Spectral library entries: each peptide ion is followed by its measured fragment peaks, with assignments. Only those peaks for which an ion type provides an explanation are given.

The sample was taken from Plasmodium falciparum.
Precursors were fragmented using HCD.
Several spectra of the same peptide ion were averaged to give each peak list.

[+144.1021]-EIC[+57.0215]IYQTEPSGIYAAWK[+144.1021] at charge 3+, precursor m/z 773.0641
101.071	12	imm(Q)
102.055	11	imm(E)
136.076	69	imm(Y)
145.109	14	whole tag
157.097	8	PS-CO internal
159.092	17	imm(W)
167.082	14	PS-H2O internal
185.092	14	PS internal
224.104	15	PSG-H2O internal
242.114	20	PSG internal
258.146	6	SGI internal
274.153	13	b1+
291.216	74	y1+
292.130	8	YQ internal
355.199	12	PSGI internal
387.237	21	b2+
477.296	77	y2+
518.260	12	PSGIY internal
519.272	12	a3+
547.268	75	b3+
548.333	61	y3+
568.818	13	y9++
589.299	7	PSGIYA internal
619.371	54	y4+
632.355	15	a4+
660.351	100	b4+
782.435	54	y5+
795.421	9	a5+
823.417	44	b5+
951.474	16	b6+
952.540	7	y7+
1034.514	9	b7-H2O+
1039.573	8	y8+
1136.626	24	y9+
Probability correct: 0.99

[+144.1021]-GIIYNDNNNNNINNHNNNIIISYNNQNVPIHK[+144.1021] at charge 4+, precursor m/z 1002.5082
110.071	28	imm(H)
136.076	26	imm(Y)
145.108	14	whole tag
174.135	5	a1+
200.139	4	NI-CO internal
202.130	21	b1+
214.640	15	y2++
223.108	9	SY-CO internal
228.134	5	NI internal
229.093	19	NN internal
243.109	9	NQ internal
251.102	5	SY internal
252.109	5	NH internal
278.113	6	YN internal
287.220	21	a2+
291.215	84	y1+
315.215	58	b2+
319.708	16	y4++
342.177	6	NNI internal
343.136	6	NNN internal
348.203	8	PIH internal
357.152	7	NNQ internal
366.152	4	NNH internal
400.304	15	a3+
410.263	6	y2-H2O+
428.274	84	y2+
428.299	40	b3+
456.220	6	NNNI internal
480.195	6	NNHN internal
541.359	11	y3+
563.369	6	a4+
591.363	16	b4+
620.401	4	y4-H2O+
638.411	100	y4+
705.407	10	b5+
737.480	8	y5+
820.434	15	b6+
851.523	6	y6+
934.469	6	b7+
1048.522	4	b8+
1097.494	7	b18-NH3++
1106.007	8	b18++
1145.529	4	b9-NH3+
1154.036	5	b19-NH3++
Probability correct: 0.99

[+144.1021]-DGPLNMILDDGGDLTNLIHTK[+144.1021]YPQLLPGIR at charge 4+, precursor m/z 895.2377
110.071	25	imm(H)
136.076	47	imm(Y)
145.108	17	whole tag
175.119	22	y1+
183.149	14	PL-CO internal
197.128	7	LT-H2O internal
200.140	8	LN-CO internal
201.124	14	LD-CO internal
211.144	9	PL internal
215.139	16	LT internal
216.098	14	TN internal
226.119	8	PQ internal
228.134	16	LN internal
229.119	15	LD internal
242.150	10	QL internal
286.141	8	GDL internal
342.202	10	ILD internal
425.248	9	y4-NH3+
442.277	23	y4+
527.294	16	b4+
641.339	100	b5+
715.439	11	y11++
744.386	15	a6+
772.379	80	b6+
774.958	9	y12-H2O++
783.966	31	y12++
840.511	12	y13++
841.009	14	y13++ iso1
885.460	42	b7+
893.556	32	y8+
954.073	13	y15++
998.544	11	b8+
1004.594	18	y16++
1056.612	11	y9+
1061.138	11	y17++
1175.672	18	y20++
1233.182	12	y21++
1290.705	20	y22++
1347.250	15	y23++
Probability correct: 0.99